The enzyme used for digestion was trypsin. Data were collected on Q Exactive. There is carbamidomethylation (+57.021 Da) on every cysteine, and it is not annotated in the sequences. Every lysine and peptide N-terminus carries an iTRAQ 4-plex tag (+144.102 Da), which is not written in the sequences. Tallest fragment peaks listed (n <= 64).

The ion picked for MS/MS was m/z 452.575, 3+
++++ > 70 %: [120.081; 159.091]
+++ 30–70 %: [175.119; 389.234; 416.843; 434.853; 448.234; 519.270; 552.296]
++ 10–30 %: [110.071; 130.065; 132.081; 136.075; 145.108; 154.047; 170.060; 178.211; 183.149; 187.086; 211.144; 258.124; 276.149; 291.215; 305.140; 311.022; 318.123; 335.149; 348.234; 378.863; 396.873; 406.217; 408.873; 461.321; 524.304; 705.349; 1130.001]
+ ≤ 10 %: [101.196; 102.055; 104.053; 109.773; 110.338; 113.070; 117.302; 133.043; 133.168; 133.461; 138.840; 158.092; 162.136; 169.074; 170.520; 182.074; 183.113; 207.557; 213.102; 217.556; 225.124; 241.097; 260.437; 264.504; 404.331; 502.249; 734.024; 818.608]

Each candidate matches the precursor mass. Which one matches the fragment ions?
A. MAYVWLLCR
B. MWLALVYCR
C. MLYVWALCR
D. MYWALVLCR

C, i.e. MLYVWALCR.

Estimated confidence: 0.99
Fragment assignments:
ion	m/z
imm. M	104.053
imm. C(cam)	133.043
imm. Y	136.075
tag ion	145.108
y(1)-NH3	158.092
imm. W	159.091
y(1)	175.119
internal WA	258.124
b(1)	276.149
y(2)-NH3	318.123
y(2)	335.149
b(2)	389.234
y(3)	448.234
y(4)	519.270
a(3)	524.304
b(3)	552.296
y(5)	705.349